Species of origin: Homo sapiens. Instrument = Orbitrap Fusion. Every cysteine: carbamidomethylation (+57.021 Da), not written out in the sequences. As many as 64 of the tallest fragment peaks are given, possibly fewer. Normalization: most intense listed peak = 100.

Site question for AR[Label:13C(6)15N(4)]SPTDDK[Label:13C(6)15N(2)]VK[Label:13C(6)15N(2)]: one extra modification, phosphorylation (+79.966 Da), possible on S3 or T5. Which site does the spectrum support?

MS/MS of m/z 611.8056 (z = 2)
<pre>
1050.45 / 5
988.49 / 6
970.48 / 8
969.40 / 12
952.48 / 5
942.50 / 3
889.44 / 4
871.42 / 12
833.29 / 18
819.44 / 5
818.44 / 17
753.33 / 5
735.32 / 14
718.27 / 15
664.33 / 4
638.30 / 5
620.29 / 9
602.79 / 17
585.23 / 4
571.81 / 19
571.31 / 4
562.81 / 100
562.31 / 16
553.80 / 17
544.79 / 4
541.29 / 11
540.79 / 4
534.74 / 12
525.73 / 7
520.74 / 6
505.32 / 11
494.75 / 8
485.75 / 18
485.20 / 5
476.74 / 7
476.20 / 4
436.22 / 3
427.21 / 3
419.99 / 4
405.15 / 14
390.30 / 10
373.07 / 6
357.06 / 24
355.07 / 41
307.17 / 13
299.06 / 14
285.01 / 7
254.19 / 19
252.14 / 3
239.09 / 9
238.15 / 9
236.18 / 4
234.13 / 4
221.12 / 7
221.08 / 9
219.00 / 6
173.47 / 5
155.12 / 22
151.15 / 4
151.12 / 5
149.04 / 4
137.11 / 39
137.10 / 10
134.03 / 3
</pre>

So it is S3: AR[Label:13C(6)15N(4)]S[Phospho]PTDDK[Label:13C(6)15N(2)]VK[Label:13C(6)15N(2)]. Placement on S3 fits b3 at 405.15 and y7 at 818.44; placement on T5 does not.

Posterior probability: 0.99
Annotation: 155.12 is y1, 254.19 is y2, 390.30 is y3, 505.32 is y4, 818.44 is y7, 238.15 is b2, 405.15 is b3, 718.27 is b6, 833.29 is b7, 969.40 is b8, 485.20 is b8++, 534.74 is b9++, 137.11 is y1-H2O, 236.18 is y2-H2O, 221.12 is b2-NH3, 307.17 is b3-H3PO4, 585.23 is b5-H2O, 620.29 is b6-H3PO4, 735.32 is b7-H3PO4, 871.42 is b8-H3PO4, 436.22 is b8-H3PO4++, 476.20 is b8-H2O++, 1050.45 is b9-H2O, 485.75 is b9-H3PO4++, 525.73 is b9-H2O++, 562.81 is precursor-H3PO4++, 602.79 is precursor-H2O++, 252.14 is DK[Label:13C(6)15N(2)] internal, 664.33 is PTDDK[Label:13C(6)15N(2)]V internal, 819.44 is y7 M+1